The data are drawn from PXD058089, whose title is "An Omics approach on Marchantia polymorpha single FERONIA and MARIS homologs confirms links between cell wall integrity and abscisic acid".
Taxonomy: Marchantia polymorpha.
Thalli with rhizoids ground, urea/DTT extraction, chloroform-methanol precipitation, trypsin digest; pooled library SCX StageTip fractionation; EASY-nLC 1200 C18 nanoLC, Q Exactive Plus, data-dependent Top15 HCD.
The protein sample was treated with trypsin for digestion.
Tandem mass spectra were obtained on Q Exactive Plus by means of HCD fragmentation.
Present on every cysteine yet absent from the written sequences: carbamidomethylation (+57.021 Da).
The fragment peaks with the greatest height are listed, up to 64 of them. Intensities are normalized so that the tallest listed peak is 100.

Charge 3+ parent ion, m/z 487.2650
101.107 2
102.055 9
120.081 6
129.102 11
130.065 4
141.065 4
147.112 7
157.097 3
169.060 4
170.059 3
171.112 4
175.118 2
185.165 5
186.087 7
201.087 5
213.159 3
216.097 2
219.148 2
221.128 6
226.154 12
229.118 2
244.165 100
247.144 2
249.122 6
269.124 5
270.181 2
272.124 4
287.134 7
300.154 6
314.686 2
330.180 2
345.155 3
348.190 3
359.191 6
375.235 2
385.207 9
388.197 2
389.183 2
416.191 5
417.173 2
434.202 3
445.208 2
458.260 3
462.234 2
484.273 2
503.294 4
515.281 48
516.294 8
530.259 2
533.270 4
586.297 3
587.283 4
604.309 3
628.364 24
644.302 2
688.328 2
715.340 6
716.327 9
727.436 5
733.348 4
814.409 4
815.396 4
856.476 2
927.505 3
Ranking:
  ANTFVAEVIGVDPK: firm, 99%
Precursor error: +0.9 ppm; Matched intensity: 90%; Bond coverage: 12 of 13; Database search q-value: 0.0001; From protein: Malate dehydrogenase (AXG93_3384s1160, A0A176WH29); Position in protein: 191-204; Taxon: Marchantia polymorpha; Observed mass: 1458.773 Da
Fragment assignments:
101.107 2 Imm-K
102.055 9 Imm-E
120.081 6 Imm-F
129.102 11 y1-H2O
130.065 4 ?
141.065 4 ?
147.112 7 y1
157.097 3 int(GV)
169.060 4 b2-NH3
170.059 3 ?
171.112 4 int(VA)
175.118 2 ?
185.165 5 int(VI-CO)
186.087 7 b2
201.087 5 int(AE)
213.159 3 int(VI)
216.097 2 int(NT)
219.148 2 int(FV-CO)
221.128 6 int(TF-CO)
226.154 12 y2-H2O
229.118 2 int(EV)
244.165 100 y2
247.144 2 int(FV)
249.122 6 int(TF)
269.124 5 b3-H2O
270.181 2 int(VIG)
272.124 4 int(GVD)
287.134 7 b3
300.154 6 int(VAE)
314.686 2 y6^2+
330.180 2 int(TFV-H2O)
345.155 3 ?
348.190 3 int(TFV)
359.191 6 y3
375.235 2 ?
385.207 9 int(IGVD)
388.197 2 ?
389.183 2 ?
416.191 5 b4-H2O
417.173 2 b4-NH3
434.202 3 b4
445.208 2 ?
458.260 3 y4
462.234 2 int(NTFV)
484.273 2 ?
503.294 4 ?
515.281 48 y5
516.294 8 ?
530.259 2 ?
533.270 4 b5
586.297 3 b6-H2O
587.283 4 b6-NH3
604.309 3 b6
628.364 24 y6
644.302 2 ?
688.328 2 ?
715.340 6 b7-H2O
716.327 9 b7-NH3
727.436 5 y7
733.348 4 b7
814.409 4 b8-H2O
815.396 4 b8-NH3
856.476 2 y8
927.505 3 y9